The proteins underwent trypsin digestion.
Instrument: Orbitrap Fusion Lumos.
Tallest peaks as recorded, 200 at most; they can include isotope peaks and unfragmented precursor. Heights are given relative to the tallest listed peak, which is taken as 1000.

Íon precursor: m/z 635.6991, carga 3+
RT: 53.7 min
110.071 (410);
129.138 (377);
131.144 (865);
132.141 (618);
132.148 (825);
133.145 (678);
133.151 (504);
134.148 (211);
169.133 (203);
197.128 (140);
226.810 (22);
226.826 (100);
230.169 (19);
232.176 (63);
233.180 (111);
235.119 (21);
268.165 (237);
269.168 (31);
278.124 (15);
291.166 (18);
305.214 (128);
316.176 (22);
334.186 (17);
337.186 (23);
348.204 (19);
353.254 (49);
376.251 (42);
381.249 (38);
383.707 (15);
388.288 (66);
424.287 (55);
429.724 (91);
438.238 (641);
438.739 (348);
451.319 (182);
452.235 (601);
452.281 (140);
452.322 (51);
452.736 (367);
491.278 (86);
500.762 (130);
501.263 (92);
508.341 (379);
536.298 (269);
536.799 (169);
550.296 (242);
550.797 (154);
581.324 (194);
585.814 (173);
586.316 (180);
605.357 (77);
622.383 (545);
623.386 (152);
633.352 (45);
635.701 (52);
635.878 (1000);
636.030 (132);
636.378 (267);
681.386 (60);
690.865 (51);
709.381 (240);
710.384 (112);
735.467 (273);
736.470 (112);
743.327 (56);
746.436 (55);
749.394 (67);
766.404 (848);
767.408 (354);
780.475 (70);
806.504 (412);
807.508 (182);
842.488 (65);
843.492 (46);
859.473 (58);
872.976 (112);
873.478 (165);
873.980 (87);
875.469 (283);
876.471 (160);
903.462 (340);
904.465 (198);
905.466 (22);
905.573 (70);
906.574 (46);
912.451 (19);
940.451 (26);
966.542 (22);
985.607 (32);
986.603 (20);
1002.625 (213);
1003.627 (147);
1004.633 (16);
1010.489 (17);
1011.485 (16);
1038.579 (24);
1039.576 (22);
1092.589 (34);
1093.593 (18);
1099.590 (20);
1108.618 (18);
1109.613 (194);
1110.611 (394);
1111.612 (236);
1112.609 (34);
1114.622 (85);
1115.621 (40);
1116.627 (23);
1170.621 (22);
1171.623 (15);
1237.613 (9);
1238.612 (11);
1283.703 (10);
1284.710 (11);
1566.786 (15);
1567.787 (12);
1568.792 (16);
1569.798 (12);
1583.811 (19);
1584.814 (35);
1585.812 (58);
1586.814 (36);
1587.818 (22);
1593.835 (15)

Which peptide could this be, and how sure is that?
(tmtpro)-FEQGHPVALNGK(tmtpro) - 99%

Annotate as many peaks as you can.
| m/z | ion |
|---|---|
| 110.071 | imm. H |
| 129.138 | reporter ion |
| 131.144 | reporter ion |
| 132.141 | reporter ion |
| 132.148 | reporter ion |
| 133.145 | reporter ion |
| 133.151 | reporter ion |
| 134.148 | reporter ion |
| 169.133 | PV-CO internal |
| 197.128 | PV internal |
| 235.119 | HP internal |
| 268.165 | PVA internal |
| 269.168 | PVA internal isotope |
| 305.214 | tag ion |
| 334.186 | HPV internal |
| 381.249 | PVAL internal |
| 424.287 | a1 |
| 451.319 | y1 |
| 452.235 | b5++ |
| 452.281 | b1 |
| 452.322 | y1 isotope |
| 452.736 | b5++ isotope |
| 500.762 | b6++ |
| 501.263 | b6++ isotope |
| 508.341 | y2 |
| 550.296 | b7++ |
| 550.797 | b7++ isotope |
| 581.324 | b2 |
| 585.814 | b8++ |
| 586.316 | b8++ isotope |
| 605.357 | y3-NH3 |
| 622.383 | y3 |
| 623.386 | y3 isotope |
| 633.352 | b9-H2O++ |
| 635.701 | precursor+++ |
| 681.386 | a3 |
| 690.865 | b10-NH3++ |
| 709.381 | b3 |
| 710.384 | b3 isotope |
| 735.467 | y4 |
| 736.470 | y4 isotope |
| 766.404 | b4 |
| 767.408 | b4 isotope |
| 806.504 | y5 |
| 807.508 | y5 isotope |
| 875.469 | a5 |
| 876.471 | a5 isotope |
| 903.462 | b5 |
| 904.465 | b5 isotope |
| 905.466 | b5 2nd isotope |
| 905.573 | y6 |
| 906.574 | y6 isotope |
| 985.607 | y7-NH3 |
| 986.603 | y7-NH3 isotope |
| 1002.625 | y7 |
| 1003.627 | y7 isotope |
| 1004.633 | y7 2nd isotope |
| 1099.590 | b7 |
| 1170.621 | b8 |
| 1171.623 | b8 isotope |
| 1283.703 | b9 |
| 1284.710 | b9 isotope |

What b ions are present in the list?
b1, b2, b3, b4, b5, b6, b7, b8 and b9.

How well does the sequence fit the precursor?
The computed m/z is 635.6995; the error is therefore -0.6 ppm.

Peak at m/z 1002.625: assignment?
m/z 1002.625, ion y7, the last 7 residues (PVALNGK), charge 1+.